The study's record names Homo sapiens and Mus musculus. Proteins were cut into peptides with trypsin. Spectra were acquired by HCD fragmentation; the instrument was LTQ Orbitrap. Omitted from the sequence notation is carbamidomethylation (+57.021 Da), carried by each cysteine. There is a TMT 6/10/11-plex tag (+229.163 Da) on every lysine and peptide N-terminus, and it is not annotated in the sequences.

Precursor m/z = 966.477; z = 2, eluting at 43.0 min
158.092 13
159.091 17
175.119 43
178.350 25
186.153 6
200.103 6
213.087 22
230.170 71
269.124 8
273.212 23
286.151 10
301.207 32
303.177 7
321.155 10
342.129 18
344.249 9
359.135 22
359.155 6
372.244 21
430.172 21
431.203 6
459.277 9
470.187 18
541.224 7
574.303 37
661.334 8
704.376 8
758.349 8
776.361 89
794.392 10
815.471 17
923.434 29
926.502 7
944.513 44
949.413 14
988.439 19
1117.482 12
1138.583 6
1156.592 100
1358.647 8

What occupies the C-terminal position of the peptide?
The residue is arginine (R).

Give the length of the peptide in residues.
The peptide has 16 residues.

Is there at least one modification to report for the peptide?
No, none.

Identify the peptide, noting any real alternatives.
{"AASDSDPDEQASLLQR": 0.99}

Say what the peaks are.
[(175.119, "y1"), (303.177, "y2"), (815.471, "y7"), (944.513, "y8"), (1156.592, "y10"), (1358.647, "y12"), (301.207, "b1"), (372.244, "b2"), (459.277, "b3"), (574.303, "b4"), (661.334, "b5"), (776.361, "b6"), (988.439, "b8"), (1117.482, "b9"), (158.092, "y1-NH3"), (286.151, "y2-NH3"), (926.502, "y8-H2O"), (1138.583, "y10-H2O"), (758.349, "b6-H2O"), (273.212, "a1"), (344.249, "a2"), (200.103, "internal-QA"), (213.087, "internal-DP"), (342.129, "internal-PDE"), (470.187, "internal-PDEQ"), (541.224, "internal-PDEQA"), (230.170, "whole tag")]

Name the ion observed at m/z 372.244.
The peak at m/z 372.244 is b2: the first 2 residues (AA), charge 1+.

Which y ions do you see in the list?
y1, y2, y7, y8, y10 and y12.